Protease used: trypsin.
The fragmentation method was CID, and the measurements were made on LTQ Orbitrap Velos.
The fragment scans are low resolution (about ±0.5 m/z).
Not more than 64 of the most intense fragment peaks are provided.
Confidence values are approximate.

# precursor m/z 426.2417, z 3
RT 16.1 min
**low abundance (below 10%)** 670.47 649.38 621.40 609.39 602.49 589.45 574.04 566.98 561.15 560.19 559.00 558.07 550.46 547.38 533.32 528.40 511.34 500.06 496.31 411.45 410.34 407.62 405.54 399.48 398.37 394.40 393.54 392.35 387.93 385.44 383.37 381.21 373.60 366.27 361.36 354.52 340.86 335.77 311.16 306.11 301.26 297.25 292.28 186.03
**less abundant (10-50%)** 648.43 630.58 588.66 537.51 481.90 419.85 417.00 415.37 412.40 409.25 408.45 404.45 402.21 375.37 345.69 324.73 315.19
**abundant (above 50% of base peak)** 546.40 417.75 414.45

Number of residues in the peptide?
12 residues long.

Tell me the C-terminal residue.
The residue is lysine (K).

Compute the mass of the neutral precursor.
1275.703 Da, obtained as 3 × (m/z − 1.00728).

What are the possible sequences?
{"QKGTITSEATIK": "good"}

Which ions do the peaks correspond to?
315.19 (b6++), 324.73 (y6++), 361.36 (y3+), 375.37 (y7++), 414.45 (b8-H2O++), 528.40 (b5+), 648.43 (y6+), 649.38 (y6+ M+1)

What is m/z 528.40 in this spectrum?
Peak m/z 528.40 -> b5+: the first 5 residues (QKGTI), charge 1+.